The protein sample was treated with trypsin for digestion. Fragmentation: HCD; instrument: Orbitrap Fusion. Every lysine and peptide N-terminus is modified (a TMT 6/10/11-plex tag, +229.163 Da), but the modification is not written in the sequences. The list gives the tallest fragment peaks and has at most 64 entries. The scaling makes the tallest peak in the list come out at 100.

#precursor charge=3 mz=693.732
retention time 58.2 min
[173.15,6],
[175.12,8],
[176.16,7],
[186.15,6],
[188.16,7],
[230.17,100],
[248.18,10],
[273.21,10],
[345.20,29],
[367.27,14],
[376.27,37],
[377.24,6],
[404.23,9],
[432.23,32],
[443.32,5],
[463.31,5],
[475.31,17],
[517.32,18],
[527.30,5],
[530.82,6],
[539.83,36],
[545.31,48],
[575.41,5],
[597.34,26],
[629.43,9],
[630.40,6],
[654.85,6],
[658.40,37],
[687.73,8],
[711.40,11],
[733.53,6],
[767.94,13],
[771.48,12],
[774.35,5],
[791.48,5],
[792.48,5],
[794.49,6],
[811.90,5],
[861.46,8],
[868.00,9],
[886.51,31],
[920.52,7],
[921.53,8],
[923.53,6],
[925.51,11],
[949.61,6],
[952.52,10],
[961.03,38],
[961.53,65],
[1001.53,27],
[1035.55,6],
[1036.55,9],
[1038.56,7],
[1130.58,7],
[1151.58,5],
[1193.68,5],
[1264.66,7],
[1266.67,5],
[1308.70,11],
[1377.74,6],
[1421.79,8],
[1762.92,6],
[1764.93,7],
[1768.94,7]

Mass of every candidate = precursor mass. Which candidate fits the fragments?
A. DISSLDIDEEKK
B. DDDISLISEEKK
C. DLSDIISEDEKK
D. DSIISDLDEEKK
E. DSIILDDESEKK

Candidate E, DSIILDDESEKK.

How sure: 99%
Matched peaks:
- tag ion, 230.17
- b1, 345.20
- y2^2+, 367.27
- y1, 376.27
- a2, 404.23
- b2, 432.23
- y4^2+, 475.31
- a3, 517.32
- b3-H2O, 527.30
- y5-H2O^2+, 530.82
- y5^2+, 539.83
- b3, 545.31
- y6^2+, 597.34
- a4, 630.40
- y7^2+, 654.85
- b4, 658.40
- parent-H2O^3+, 687.73
- y8^2+, 711.40
- y2, 733.53
- y9^2+, 767.94
- b5, 771.48
- y11^2+, 868.00
- b6, 886.51
- y4, 949.61
- b7, 1001.53
- b8, 1130.58
- y6, 1193.68
- y7, 1308.70
- y8, 1421.79